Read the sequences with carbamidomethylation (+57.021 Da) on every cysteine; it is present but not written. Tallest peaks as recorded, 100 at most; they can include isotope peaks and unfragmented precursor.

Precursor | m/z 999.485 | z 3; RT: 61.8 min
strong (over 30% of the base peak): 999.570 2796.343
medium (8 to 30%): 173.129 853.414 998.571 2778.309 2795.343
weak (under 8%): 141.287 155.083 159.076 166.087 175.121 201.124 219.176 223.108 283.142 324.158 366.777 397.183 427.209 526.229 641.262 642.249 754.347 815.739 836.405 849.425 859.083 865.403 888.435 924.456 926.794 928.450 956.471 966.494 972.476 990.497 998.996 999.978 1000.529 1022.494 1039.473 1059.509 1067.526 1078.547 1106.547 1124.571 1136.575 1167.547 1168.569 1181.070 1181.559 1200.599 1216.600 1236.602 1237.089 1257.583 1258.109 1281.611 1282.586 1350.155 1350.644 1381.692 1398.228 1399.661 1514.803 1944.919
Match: SLPGQNEDLVLTGYQVDKN(deam)KDDELTGF 0.90
Monoisotopic mass: 2995.4298 Da
Explained intensity: 48%
Cleavages seen: 12 of 26
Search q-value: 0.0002
From protein: Cystatin-A (CSTA, P01040)
Order not shown by the fragments: S1-L2, G4-N6, E7-D8, L9-V10, L11-T12, G13-V16, N19-L24
What each peak is: int. PG at 155.083, int. TG at 159.076, y1 at 166.087, a2 at 173.129, b2 at 201.124, y2 at 223.108, int. PGQ at 283.142, y3 at 324.158, int. PGQN at 397.183, int. PGQNE at 526.229, y15++ at 865.403, y17++ at 972.476, y9 at 1039.473, y19++ at 1078.547, y10 at 1167.547, y21++ at 1200.599, y11 at 1282.586, y24++ at 1350.155, y25-H2O at 2778.309, y25 at 2796.343

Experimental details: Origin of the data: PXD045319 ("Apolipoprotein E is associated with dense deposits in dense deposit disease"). Sample: Homo sapiens. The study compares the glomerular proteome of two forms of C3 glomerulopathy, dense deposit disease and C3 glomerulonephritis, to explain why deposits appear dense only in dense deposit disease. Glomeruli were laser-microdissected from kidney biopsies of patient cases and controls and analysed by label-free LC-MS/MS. Conditions of this sample: material: laser-microdissected glomeruli (FFPE kidney biopsy); clinical group: C3 glomerulonephritis. Digestion protease: trypsin.